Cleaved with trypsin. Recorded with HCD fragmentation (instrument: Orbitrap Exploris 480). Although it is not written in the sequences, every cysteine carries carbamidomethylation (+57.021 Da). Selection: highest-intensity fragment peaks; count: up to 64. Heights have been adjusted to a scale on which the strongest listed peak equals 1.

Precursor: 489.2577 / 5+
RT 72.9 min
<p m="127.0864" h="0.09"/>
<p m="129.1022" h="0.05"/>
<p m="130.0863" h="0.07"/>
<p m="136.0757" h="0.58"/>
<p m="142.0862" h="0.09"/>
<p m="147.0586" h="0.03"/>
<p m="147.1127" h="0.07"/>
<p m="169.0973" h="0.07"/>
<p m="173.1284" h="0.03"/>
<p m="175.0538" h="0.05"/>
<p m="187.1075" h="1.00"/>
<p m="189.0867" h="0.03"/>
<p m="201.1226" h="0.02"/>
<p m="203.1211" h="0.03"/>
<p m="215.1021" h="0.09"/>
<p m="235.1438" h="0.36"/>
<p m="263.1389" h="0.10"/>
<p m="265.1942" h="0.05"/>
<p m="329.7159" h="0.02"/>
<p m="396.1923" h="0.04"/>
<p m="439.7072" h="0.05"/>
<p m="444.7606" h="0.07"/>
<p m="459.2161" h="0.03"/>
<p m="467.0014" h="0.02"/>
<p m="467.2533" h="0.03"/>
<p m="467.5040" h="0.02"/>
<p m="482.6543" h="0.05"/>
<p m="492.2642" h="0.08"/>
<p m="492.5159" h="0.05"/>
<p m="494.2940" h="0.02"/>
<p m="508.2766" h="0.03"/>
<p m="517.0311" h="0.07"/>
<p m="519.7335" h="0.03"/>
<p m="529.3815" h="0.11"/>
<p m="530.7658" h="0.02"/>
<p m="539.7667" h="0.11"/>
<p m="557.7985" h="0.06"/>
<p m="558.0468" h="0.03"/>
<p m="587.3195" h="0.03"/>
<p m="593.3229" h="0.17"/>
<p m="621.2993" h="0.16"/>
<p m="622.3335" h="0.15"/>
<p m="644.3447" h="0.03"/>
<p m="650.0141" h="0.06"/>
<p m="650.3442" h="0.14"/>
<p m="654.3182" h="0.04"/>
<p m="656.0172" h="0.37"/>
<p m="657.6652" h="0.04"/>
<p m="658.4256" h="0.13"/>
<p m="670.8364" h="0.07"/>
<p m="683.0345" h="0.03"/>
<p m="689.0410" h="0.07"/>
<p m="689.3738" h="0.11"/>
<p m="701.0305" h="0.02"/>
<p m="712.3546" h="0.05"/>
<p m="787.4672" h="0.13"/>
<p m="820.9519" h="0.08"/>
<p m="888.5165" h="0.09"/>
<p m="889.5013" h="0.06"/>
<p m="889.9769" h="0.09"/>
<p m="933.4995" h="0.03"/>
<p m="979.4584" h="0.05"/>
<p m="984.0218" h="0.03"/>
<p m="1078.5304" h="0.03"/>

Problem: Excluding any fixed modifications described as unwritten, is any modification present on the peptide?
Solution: Modifications to report: none.

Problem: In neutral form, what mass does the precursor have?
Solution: Neutral mass: 2441.252 Da; formula: (m/z − 1.00728) × 5.

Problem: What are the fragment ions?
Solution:
  129.10 y1-H2O+
  130.09 y1-NH3+
  136.08 Y immonium
  147.11 y1+
  173.13 internal VT-CO
  187.11 a2+
  189.09 internal TS
  201.12 internal VT
  215.10 b2+
  235.14 internal VY-CO
  263.14 internal VY
  265.19 y4++
  329.72 y5++
  444.76 y7++
  494.29 y8++
  529.38 y4+
  593.32 y15+++
  621.30 b11++
  622.33 y16+++
  656.02 y17+++
  658.43 y5+
  670.84 b12++
  689.04 y18+++
  689.37 y18+++ isotope
  787.47 y6+
  820.95 y14++
  888.52 y7+

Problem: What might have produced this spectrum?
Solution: DVYVTSHGRPEVDVTEELRLK (near certain)

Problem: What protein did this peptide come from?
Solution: Protein NDUFAF4 homolog (LOC113507543, A0A7E5WZ97), residues 74 to 94 (not unique: other genes encoding it, 1).

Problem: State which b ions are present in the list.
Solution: b2, b11 and b12.

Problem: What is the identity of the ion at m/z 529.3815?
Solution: The peak at m/z 529.3815 is assigned to y4+, which represents the last 4 residues (LRLK), charge 1+.

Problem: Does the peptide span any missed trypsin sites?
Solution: 1, C-terminal to R19.